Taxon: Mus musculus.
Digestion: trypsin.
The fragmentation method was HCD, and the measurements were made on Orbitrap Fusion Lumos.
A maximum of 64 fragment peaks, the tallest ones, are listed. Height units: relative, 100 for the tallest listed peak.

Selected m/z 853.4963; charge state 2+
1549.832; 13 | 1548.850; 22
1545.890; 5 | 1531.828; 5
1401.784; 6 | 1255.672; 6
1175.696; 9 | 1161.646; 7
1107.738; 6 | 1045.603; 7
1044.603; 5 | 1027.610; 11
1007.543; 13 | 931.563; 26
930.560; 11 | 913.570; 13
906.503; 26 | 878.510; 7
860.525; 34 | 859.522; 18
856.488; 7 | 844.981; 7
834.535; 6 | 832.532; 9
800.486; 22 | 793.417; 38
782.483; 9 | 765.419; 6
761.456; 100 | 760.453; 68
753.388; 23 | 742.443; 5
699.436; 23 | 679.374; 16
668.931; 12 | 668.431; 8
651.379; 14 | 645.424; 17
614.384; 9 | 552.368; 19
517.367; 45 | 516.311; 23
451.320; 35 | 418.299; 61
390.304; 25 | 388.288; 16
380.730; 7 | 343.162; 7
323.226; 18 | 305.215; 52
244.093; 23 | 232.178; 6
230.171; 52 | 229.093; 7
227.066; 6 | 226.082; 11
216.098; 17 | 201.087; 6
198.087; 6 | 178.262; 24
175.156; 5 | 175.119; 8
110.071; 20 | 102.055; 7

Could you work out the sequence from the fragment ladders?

For precursor m/z 853.4963 and charge 2+: neutral mass 1704.978 Da.

The y ions, taken from the C-terminus, build up from water plus a proton (19.018):
y1 451.320: +432.302 = K(+304.21)
y2 552.368: +101.048 = T
y3 699.436: +147.068 = F
y4 800.486: +101.050 = T
y5 913.570: +113.084 = L/I
y6 1027.610: +114.040 = N
MH+ - last y ion: 678.38 = residues not identified by this step

The b-ion series, read from the N-terminus, with a start of 1.007 (one proton):
b2 516.311: +515.304 = tentatively N + P, after taking off the terminal +304.21, order unknown
b3 679.374: +163.063 = Y
b4 793.417: +114.043 = N
b5 906.503: +113.086 = L/I
b6 1007.543: +101.040 = T
b8 1255.672: +248.129 = tentatively F + T, order unknown
(MH+ - H2O) less the final b ion: 432.30 = K(+304.21)

Partial sequence: [gap 515.304]YNLTFTK[+304.2071]. Any L could be I.

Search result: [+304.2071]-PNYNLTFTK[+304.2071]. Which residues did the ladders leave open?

The gap of 515.304 is [+304.2071]-PN, calculated 515.303.
Calculated mass 1704.970 Da; observed 1704.978 Da.

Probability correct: 0.99
Fragment ions:
ion	m/z
intact tag	305.22
b(4)	793.42
y(1)	451.32
b(5)	906.50
y(3)	699.44
b(2)	516.31
y(4)	800.49
y(2)	552.37
b(3)	679.37
a(3)	651.38
y(5)	913.57
b(6)	1007.54
y(6)	1027.61
y(4)-H2O	782.48
precursor-NH3++	844.98
a(5)	878.51
b(8)	1255.67
a(4)	765.42